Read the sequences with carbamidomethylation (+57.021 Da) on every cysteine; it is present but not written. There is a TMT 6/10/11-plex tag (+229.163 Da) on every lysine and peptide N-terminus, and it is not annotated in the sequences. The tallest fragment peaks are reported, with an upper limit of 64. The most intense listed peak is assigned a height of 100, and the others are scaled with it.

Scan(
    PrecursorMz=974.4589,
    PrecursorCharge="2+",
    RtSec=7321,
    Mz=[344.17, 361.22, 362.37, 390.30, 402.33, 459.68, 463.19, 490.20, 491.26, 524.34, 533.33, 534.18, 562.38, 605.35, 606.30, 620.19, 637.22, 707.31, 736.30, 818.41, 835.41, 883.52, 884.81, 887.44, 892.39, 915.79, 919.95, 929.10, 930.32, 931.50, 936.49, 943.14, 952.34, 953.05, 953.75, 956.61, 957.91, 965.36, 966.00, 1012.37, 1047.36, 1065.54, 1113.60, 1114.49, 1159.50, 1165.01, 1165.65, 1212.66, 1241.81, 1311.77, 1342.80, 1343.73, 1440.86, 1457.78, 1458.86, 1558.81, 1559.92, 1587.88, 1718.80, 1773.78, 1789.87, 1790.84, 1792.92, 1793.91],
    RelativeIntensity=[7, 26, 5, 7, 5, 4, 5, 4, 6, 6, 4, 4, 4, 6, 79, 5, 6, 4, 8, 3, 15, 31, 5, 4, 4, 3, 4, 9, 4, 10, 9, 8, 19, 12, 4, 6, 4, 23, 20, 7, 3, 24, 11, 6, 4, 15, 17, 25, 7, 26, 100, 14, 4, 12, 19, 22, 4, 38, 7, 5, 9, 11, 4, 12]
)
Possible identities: {"CTDTQTEFVFEWR": "secure, 99%"}
Calculated mass: 1946.9036 Da; Error: -0.2 ppm; Intensity explained: 67%; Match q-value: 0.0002
Annotated peaks:
ion	m/z
y10	1342.80
b3	606.30
b11	1587.88
y6	883.52
y2	361.22
b9	1311.77
b8	1212.66
b7	1065.54
parent-18^2	965.36
y12	1558.81
b10	1458.86
b5	835.41
y10 13C	1343.73
y11	1457.78
y8	1113.60
b6	936.49
y9	1241.81
b1	390.30
y2-17	344.17
b2	491.26
y8 13C	1114.49
a2	463.19
b12	1773.78
y3	490.20
b4	707.31
y12 13C	1559.92
b5-17	818.41

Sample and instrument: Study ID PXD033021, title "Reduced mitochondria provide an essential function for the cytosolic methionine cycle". This one is from Paratrimastix pyriformis. Conditions of this sample: material: cells; tmt channels: differential centrifugation subcellular fractions (LOPIT). Cleaved with trypsin. Acquired on Orbitrap Fusion with CID. Fragment tolerance: 0.5 m/z.